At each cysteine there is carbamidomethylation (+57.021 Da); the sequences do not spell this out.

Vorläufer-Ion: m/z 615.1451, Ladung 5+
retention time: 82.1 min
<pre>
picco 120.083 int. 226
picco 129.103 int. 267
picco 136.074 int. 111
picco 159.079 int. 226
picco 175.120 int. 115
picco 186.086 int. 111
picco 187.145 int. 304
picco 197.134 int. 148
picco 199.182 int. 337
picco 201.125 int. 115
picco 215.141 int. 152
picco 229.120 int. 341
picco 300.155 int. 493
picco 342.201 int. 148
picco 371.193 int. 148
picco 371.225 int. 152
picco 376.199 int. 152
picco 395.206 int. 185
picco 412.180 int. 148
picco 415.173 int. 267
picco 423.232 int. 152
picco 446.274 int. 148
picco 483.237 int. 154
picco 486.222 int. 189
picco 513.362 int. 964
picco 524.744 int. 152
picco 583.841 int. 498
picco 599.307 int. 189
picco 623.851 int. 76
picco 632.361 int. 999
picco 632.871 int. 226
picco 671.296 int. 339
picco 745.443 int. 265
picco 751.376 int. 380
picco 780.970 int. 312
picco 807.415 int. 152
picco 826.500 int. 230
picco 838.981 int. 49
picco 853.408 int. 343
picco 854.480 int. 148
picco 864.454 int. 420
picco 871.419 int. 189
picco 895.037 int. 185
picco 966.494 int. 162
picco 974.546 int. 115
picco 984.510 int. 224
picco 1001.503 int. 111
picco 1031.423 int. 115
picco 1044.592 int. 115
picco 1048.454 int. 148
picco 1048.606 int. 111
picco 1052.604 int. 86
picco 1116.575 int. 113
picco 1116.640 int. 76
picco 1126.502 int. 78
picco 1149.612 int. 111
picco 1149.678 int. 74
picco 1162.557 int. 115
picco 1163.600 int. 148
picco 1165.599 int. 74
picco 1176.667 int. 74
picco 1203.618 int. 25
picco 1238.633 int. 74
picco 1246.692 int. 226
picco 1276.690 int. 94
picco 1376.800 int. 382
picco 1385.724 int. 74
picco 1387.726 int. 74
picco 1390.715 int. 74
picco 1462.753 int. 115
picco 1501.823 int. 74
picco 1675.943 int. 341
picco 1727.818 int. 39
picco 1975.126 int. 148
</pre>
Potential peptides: {"KEGNANGVTLLDALDAILPPSRPTDKPLR": "90%"}
Formula: C134H227N39O43
Calculated mass: 3070.6775 Da
Matched intensity: 38%
Precursor neutral mass: 3070.689 Da
Fragment assignments: 175.120 (y1), 300.155 (int. LDA), 342.201 (int. LLD), 371.193 (int. ALDA), 412.180 (b4-NH3), 583.841 (y10++), 623.851 (y11-NH3++), 632.361 (y11++), 745.443 (y13++), 780.970 (y14++), 853.408 (b9-H2O), 871.419 (b9), 895.037 (y16++), 966.494 (b10-H2O), 984.510 (b10), 1044.592 (y19++), 1052.604 (y9-NH3), 1246.692 (y11-NH3), 1376.800 (y12), 1675.943 (y15), 1975.126 (y18)

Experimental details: The sample analysed here came from Cyprinus carpio. Experimental condition: material: skin mucus; treatment: Ichthyophthirius multifiliis exposure by cohabitation; time: 1 day post-exposure; group: exposed 1 day. The peptides result from digestion with trypsin. The instrument in this experiment was TripleTOF 5600.